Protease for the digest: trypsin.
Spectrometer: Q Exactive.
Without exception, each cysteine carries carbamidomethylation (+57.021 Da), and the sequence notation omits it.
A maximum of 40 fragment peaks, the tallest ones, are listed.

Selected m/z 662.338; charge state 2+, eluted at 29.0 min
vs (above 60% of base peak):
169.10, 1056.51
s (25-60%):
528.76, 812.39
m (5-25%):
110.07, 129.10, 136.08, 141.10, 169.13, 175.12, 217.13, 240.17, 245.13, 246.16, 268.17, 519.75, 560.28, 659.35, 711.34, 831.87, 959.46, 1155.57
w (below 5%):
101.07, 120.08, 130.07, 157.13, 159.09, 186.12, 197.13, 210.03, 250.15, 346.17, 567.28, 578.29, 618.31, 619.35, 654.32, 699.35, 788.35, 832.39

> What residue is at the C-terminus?
R (arginine).

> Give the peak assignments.
175.12: y1 +R
567.28: y4 +TQY
654.32: y5 +S
711.34: y6 +G
812.39: y7 +T
959.46: y8 +F
1056.51: y9 +P
528.76: y9++
1155.57: y10 +V
578.29: y10++
169.10: b2 +AP
268.17: b3 +V
519.75: y9-H2O++
618.31: y11-NH3++
250.15: b3-H2O
141.10: a2
240.17: a3
169.13: internal PV-CO
197.13: internal PV
217.13: internal PF-CO
245.13: internal PF
346.17: internal PFT
101.07: immonium Q
120.08: immonium F
136.08: immonium Y

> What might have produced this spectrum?
APVPFTGSTQYR
P(correct): 0.99
Could also be: nothing close

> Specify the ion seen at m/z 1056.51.
m/z 1056.51 is assigned as y9, that is, the last 9 residues (PFTGSTQYR), charge 1+.

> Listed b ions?
b2 and b3.

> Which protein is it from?
Microtubule associated protein SPM1 (BN1205_049400, B9QNW9), residues 141 to 152.